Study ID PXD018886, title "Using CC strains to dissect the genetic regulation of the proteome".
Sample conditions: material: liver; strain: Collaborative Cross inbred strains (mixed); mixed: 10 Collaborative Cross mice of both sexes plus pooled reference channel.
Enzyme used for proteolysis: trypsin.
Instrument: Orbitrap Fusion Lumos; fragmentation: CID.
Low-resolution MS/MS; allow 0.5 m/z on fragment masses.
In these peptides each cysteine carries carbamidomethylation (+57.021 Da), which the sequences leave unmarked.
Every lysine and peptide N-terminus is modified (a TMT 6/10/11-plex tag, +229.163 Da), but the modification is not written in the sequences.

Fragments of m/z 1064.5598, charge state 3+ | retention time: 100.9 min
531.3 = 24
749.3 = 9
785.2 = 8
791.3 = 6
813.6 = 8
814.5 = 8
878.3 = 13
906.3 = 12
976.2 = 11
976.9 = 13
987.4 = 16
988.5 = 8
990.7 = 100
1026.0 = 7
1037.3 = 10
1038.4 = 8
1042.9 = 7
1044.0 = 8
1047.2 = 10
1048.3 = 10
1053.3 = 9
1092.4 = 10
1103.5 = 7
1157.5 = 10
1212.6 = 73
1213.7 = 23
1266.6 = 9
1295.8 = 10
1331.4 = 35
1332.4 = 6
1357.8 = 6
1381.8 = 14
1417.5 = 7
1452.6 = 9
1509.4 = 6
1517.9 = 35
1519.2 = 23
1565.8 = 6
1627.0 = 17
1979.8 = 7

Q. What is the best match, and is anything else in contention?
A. EGDAFELTCEAIGKPQPVMVTWVR
Match confidence: 99%
Lower-ranked matches: none

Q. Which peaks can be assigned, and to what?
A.
* 990.7 = b14++
* 1212.6 = y10+
* 1331.4 = y21++
* 531.3 = b3+
* 1213.7 = y10+ 13C
* 1627.0 = y12+
* 987.4 = y8+
* 1381.8 = b10+
* 878.3 = b6+
* 906.3 = y14++
* 1157.5 = y18++
* 1092.4 = b8+
* 1295.8 = y20++
* 1452.6 = b11+
* 749.3 = b5+
* 1266.6 = b19++
* 988.5 = y8+ 13C
* 1417.5 = y23++
* 1979.8 = b14+
* 1103.5 = b16++
* 791.3 = y6+
* 1565.8 = b12+
* 1357.8 = b21-H2O++
* 1509.4 = b23++

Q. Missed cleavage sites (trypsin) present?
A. No missed cleavages.